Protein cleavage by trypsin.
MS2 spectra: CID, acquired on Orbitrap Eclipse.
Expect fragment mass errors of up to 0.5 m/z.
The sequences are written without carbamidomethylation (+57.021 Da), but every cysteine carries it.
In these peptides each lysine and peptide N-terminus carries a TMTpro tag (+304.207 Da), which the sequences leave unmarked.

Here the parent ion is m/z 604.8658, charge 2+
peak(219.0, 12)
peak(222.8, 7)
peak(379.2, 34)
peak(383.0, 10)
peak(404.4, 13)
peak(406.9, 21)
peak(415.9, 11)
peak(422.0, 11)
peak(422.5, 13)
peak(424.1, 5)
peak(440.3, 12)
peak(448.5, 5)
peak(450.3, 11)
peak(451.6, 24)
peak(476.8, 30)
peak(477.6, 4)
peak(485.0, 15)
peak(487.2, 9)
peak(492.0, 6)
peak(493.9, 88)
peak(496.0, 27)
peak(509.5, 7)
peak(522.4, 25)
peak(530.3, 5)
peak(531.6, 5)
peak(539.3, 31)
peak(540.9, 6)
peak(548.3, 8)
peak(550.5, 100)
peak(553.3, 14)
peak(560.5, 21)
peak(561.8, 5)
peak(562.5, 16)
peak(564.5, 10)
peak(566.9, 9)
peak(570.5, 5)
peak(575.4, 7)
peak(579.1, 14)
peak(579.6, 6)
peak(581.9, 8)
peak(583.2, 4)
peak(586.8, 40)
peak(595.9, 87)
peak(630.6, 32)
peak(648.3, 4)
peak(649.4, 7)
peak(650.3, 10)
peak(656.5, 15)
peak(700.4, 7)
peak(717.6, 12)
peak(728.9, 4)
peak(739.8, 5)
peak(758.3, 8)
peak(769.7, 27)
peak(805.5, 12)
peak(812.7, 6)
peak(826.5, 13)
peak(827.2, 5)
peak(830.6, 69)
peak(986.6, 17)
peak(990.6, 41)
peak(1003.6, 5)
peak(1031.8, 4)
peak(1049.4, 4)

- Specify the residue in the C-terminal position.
  It is leucine or isoleucine (L/I).

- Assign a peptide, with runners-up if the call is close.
  - VLLSICSL: almost certain, 98%

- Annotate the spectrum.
  y3 at 379.2; y7 at 805.5; b1 at 404.4; b3 at 630.6; b4 at 717.6; b5 at 830.6; b6 at 990.6; b5-18 at 812.7; prec-18^2 at 595.9